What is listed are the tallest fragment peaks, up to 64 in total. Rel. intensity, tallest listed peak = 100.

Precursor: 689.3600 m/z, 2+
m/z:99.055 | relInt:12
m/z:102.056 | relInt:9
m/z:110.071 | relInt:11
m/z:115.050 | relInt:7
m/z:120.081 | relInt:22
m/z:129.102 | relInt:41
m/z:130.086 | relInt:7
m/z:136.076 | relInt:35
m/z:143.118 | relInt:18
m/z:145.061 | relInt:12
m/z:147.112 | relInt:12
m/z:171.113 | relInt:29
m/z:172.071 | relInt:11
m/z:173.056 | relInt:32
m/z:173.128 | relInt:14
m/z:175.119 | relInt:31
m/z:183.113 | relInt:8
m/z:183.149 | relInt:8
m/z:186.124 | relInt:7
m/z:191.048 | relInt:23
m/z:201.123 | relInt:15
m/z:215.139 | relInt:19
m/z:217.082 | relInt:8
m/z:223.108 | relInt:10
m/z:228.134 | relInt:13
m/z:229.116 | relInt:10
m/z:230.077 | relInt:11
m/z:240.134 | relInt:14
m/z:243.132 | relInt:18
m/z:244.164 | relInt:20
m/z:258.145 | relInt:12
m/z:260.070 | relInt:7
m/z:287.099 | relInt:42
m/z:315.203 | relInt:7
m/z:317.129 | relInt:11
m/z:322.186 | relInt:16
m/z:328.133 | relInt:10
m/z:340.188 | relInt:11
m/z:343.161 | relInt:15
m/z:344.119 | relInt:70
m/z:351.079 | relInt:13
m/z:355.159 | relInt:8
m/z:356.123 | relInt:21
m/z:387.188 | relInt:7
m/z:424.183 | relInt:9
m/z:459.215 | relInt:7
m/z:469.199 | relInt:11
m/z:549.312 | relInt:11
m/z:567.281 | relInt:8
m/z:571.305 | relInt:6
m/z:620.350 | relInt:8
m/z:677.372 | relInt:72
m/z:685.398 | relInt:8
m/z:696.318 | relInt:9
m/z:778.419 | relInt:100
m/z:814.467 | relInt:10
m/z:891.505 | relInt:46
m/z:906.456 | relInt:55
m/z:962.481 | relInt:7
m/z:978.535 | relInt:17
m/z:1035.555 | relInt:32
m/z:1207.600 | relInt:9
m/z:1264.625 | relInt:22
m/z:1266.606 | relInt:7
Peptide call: IGGDGSLTGANIFR - 0.50; else IGGDGSLTGANLFR - 0.50
Mass alone cannot separate the I and L versions.
Labelled peaks for the first candidate: [(115.050, "int. GG"), (120.081, "Imm-F"), (143.118, "a2"), (145.061, "int. GS"), (171.113, "b2"), (173.056, "int. GD"), (173.128, "int. SL-CO"), (175.119, "y1"), (183.113, "int. SL-H2O"), (201.123, "int. SL"), (215.139, "int. LT"), (228.134, "b3"), (230.077, "int. GGD"), (240.134, "int. GSL-H2O"), (258.145, "int. GSL"), (287.099, "int. GGDG"), (322.186, "y2"), (343.161, "b4"), (469.199, "b6-H2O"), (549.312, "y4"), (567.281, "y11-NH3 2+"), (620.350, "y5"), (677.372, "y6"), (778.419, "y7"), (891.505, "y8"), (978.535, "y9"), (1035.555, "y10"), (1207.600, "y12"), (1264.625, "y13")]

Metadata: The origin of the sample is Homo sapiens. Sample details: material: lung tissue; clinical group: lung squamous cell carcinoma tumor; method: label-free LC-MS/MS, Q Exactive, basic reversed-phase fractionation; fraction: bRPLC fraction 12. Acquired with HCD fragmentation.